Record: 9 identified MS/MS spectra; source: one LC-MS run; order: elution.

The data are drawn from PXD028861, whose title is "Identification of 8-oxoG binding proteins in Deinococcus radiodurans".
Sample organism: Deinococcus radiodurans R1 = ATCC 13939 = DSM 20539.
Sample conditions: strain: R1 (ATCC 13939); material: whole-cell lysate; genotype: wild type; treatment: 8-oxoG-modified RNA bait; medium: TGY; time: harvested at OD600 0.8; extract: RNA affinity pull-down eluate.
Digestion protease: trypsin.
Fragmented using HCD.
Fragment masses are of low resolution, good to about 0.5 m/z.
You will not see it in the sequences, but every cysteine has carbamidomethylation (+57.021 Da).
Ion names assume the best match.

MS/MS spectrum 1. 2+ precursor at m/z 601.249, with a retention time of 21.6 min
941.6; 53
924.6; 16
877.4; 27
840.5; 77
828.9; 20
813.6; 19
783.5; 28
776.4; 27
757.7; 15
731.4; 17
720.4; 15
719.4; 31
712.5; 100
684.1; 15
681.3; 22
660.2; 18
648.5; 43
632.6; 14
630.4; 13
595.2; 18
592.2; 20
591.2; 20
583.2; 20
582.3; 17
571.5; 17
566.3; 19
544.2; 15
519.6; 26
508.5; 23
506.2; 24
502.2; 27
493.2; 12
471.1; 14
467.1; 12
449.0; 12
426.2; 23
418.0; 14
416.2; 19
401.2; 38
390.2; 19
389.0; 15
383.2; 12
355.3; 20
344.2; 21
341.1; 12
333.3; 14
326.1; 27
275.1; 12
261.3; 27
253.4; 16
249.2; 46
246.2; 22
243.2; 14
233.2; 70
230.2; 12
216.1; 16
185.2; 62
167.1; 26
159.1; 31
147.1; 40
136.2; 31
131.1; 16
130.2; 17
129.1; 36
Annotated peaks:
m/z 147.1: y1
m/z 246.2: y2
m/z 508.5: y4
m/z 712.5: y6
m/z 783.5: y7
m/z 840.5: y8
m/z 941.6: y9
m/z 261.3: b2
m/z 243.2: b2-H2O
m/z 344.2: b3-H2O
m/z 401.2: b4-H2O
m/z 233.2: a2
Putative peptide: EMTGAGM[Oxidation]M[Oxidation]DVK [confident]
Mods: oxidation on M7 and oxidation on M8; Calculated monoisotopic mass: 1200.4825 Da; Bonds covered: 7 of 10; Precursor neutral mass: 1200.483 Da

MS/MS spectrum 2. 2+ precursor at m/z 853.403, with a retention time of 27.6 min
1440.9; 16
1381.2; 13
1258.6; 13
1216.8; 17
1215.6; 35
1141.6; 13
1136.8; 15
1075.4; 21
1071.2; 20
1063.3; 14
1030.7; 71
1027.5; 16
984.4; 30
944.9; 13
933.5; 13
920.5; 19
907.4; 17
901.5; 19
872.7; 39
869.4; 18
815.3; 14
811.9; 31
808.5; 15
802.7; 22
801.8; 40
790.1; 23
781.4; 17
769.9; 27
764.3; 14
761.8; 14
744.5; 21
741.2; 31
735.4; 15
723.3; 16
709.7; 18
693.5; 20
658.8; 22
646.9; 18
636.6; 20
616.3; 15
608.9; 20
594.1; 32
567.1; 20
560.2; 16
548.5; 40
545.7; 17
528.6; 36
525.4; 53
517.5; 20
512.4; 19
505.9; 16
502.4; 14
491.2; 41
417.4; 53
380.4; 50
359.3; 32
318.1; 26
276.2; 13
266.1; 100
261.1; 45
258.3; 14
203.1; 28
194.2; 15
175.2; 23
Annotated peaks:
m/z 175.2: y1
m/z 417.4: y4
m/z 616.3: y6
m/z 744.5: y7
m/z 872.7: y8
m/z 1030.7: y10
m/z 1215.6: y12
m/z 1440.9: y14
m/z 266.1: b3
m/z 491.2: b5
m/z 548.5: b6
m/z 1141.6: y11-NH3
m/z 1216.8: y12 isotope
Putative peptide: [Gln->pyro-Glu]-QGPPQGQGTQQAQGGQR [confident]
Mods: cyclisation to pyroglutamate on the N-terminus; Calculated monoisotopic mass: 1704.7928 Da; Bonds covered: 9 of 16; Precursor neutral mass: 1704.791 Da

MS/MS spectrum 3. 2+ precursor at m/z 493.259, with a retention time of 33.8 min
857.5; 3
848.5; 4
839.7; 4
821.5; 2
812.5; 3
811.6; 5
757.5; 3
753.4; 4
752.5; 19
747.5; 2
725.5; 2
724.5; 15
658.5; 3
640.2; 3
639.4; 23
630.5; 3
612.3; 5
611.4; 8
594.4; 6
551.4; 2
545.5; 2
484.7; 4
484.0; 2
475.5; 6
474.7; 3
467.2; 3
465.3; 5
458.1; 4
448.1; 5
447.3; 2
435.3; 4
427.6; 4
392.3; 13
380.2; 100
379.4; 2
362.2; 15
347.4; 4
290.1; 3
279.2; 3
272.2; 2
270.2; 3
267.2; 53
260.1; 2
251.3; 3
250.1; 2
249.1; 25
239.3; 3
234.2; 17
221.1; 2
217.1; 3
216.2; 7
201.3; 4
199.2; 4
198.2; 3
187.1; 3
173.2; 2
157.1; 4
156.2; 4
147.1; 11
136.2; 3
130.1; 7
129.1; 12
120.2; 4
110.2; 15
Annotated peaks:
m/z 147.1: y1
m/z 234.2: y2
m/z 347.4: y3
m/z 551.4: y5
m/z 435.3: b3
m/z 639.4: b5
m/z 752.5: b6
m/z 216.2: y2-H2O
m/z 267.2: y5-H2O 2+
m/z 821.5: b7-H2O
m/z 611.4: a5
m/z 724.5: a6
m/z 129.1: a1 or y1-H2O
m/z 120.2: immonium F
m/z 136.2: immonium Y
m/z 640.2: b5 isotope
m/z 753.4: b6 isotope
Putative peptide: RYDGFISK [probable]
Mods: none; Calculated monoisotopic mass: 984.5029 Da; Bonds covered: 4 of 7; Precursor neutral mass: 984.503 Da

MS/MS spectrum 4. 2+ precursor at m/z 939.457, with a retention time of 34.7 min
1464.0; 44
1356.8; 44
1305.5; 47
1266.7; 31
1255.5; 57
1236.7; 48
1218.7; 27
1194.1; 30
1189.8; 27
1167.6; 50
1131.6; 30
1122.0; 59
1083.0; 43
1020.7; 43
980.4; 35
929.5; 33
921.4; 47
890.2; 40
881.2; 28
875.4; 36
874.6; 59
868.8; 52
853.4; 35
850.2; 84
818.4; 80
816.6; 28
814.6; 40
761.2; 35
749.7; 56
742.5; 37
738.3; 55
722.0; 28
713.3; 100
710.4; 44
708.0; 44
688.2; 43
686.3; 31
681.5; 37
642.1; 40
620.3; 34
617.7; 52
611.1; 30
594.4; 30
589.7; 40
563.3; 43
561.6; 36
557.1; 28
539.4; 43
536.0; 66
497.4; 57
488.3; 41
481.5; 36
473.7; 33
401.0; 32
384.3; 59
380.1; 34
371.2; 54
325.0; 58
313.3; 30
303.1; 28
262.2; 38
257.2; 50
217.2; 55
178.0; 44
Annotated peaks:
m/z 749.7: y6
m/z 1020.7: y9
m/z 1122.0: y10
m/z 561.6: y10 2+
m/z 1236.7: y11
m/z 1464.0: y13
m/z 761.2: y14 2+
m/z 868.8: y16 2+
m/z 1218.7: y11-H2O
Putative peptide: AASQGNLDTGLTTEDKEK [probable]
Mods: none; Calculated monoisotopic mass: 1876.9014 Da; Bonds covered: 7 of 17; Precursor neutral mass: 1876.899 Da

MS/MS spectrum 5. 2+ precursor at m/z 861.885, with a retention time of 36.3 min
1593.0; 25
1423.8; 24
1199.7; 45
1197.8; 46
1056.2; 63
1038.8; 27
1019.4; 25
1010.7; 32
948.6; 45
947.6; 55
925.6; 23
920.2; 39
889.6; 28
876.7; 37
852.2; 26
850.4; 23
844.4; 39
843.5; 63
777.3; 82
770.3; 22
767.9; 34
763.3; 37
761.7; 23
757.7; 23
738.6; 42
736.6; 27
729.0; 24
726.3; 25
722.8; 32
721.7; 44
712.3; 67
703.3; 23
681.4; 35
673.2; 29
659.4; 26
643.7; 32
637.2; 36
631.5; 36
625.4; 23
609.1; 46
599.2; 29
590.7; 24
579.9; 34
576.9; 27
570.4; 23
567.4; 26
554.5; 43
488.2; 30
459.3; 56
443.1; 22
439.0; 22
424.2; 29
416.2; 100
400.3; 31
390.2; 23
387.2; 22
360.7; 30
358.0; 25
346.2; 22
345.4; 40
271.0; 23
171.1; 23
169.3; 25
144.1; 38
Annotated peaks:
m/z 721.7: y5
m/z 850.4: y6
m/z 947.6: y7
m/z 1197.8: y9
m/z 1423.8: y11
m/z 712.3: y11 2+
m/z 777.3: y12 2+
m/z 171.1: b2
m/z 590.7: y9-H2O 2+
m/z 1593.0: y13-NH3
Putative peptide: LGEPEYSPEECREK [probable]
Mods: only the fixed ones; Calculated monoisotopic mass: 1721.7567 Da; Bonds covered: 6 of 13; Precursor neutral mass: 1721.755 Da

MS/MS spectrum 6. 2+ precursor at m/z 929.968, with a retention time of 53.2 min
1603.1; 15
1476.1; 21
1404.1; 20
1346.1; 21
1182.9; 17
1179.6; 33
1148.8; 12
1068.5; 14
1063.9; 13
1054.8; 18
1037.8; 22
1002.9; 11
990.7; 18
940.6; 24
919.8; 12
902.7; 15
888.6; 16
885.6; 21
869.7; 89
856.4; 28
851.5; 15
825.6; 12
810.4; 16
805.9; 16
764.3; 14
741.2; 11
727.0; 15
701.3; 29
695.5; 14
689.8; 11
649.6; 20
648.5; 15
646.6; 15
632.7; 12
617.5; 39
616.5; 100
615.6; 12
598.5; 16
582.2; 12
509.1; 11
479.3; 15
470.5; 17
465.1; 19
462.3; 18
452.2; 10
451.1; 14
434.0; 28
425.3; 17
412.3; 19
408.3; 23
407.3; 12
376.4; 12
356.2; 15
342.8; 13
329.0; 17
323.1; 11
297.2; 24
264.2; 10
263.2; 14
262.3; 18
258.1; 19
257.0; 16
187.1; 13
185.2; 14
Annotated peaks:
m/z 616.5: y6
m/z 869.7: y9
m/z 940.6: y10
m/z 1054.8: y11
m/z 1182.9: y12
m/z 1346.1: y13
m/z 1603.1: y16
m/z 990.7: b10
m/z 598.5: y6-H2O
m/z 1037.8: y11-NH3
m/z 297.2: b4-NH3
m/z 902.7: b9-NH3
m/z 649.6: a7
m/z 617.5: y6 isotope
Putative peptide: AGQGAEYQNAPGVPATSLK [probable]
Mods: none; Calculated monoisotopic mass: 1857.9221 Da; Bonds covered: 7 of 18; Precursor neutral mass: 1857.921 Da

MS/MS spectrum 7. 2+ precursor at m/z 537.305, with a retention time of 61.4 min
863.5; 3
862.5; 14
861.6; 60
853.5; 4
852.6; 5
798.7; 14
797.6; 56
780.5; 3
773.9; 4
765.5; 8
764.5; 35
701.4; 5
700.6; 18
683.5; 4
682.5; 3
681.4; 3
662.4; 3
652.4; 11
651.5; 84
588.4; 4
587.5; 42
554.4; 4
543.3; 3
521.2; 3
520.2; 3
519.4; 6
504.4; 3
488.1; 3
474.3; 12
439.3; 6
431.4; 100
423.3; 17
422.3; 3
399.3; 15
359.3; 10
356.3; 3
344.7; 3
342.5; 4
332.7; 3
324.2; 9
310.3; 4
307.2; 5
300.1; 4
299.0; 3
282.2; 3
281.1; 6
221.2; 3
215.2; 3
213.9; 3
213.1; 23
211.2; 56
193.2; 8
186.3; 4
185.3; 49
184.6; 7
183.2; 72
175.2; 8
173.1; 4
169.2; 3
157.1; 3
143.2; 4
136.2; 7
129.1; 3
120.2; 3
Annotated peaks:
m/z 175.2: y1
m/z 764.5: y6
m/z 861.6: y7
m/z 431.4: y7 2+
m/z 213.1: b2
m/z 310.3: b3
m/z 185.3: a2
m/z 423.3: y3 or b4
m/z 651.5: y5 or b6
m/z 765.5: y6 isotope
m/z 862.5: y7 isotope
Putative peptide: VLPLIDTM[Oxidation]R [confident]
Mods: oxidation on M8; Calculated monoisotopic mass: 1072.5951 Da; Bonds covered: 3 of 8; Precursor neutral mass: 1072.595 Da

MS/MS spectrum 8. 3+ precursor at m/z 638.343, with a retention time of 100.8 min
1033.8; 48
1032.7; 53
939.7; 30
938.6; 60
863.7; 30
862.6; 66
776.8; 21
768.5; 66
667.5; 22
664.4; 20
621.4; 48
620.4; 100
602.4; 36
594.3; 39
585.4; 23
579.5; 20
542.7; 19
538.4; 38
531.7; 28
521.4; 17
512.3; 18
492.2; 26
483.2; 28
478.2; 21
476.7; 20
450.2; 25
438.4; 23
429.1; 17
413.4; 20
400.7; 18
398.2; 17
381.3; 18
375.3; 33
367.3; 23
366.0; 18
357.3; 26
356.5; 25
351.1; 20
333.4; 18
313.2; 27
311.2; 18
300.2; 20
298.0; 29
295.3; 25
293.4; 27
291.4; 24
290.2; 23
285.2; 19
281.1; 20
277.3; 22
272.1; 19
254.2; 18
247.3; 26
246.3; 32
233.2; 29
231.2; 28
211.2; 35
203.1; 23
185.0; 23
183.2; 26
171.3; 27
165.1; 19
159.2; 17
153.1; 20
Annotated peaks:
m/z 246.3: y2
m/z 375.3: y3
m/z 538.4: y4
m/z 667.5: y5
m/z 768.5: y6
m/z 938.6: y8
m/z 300.2: b3
m/z 413.4: b4
m/z 862.6: b8
m/z 1032.7: b10
m/z 357.3: y3-H2O
m/z 521.4: y4-NH3
m/z 183.2: b2-H2O
m/z 863.7: b8 isotope
m/z 939.7: y8 isotope
Putative peptide: [Acetyl]-SAVIHLQALGLTEYEAR [confident]
Mods: acetylation on the N-terminus; Calculated monoisotopic mass: 1912.0054 Da; Bonds covered: 10 of 16; Precursor neutral mass: 1912.007 Da

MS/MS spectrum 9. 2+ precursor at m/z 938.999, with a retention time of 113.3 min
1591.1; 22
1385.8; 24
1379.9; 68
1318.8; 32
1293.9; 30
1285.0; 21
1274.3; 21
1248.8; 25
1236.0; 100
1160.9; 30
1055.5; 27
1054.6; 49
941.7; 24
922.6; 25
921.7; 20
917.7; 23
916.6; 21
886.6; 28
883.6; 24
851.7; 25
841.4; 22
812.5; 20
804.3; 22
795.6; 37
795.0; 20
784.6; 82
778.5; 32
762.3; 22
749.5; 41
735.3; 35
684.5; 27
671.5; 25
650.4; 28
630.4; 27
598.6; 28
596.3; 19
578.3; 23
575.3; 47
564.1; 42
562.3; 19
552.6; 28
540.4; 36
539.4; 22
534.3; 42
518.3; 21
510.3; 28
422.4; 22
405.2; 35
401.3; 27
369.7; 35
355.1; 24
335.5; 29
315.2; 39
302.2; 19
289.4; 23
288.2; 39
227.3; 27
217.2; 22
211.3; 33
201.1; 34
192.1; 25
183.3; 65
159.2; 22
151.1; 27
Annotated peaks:
m/z 540.4: y4
m/z 671.5: y5
m/z 784.6: y6
m/z 1236.0: y11
m/z 1379.9: y13
m/z 795.6: y15 2+
m/z 159.2: b2
m/z 288.2: b3
m/z 922.6: y8-H2O
Putative peptide: TGEPISGPVVVGIMYVMK [probable]
Mods: none; Calculated monoisotopic mass: 1875.9838 Da; Bonds covered: 7 of 17; Precursor neutral mass: 1875.983 Da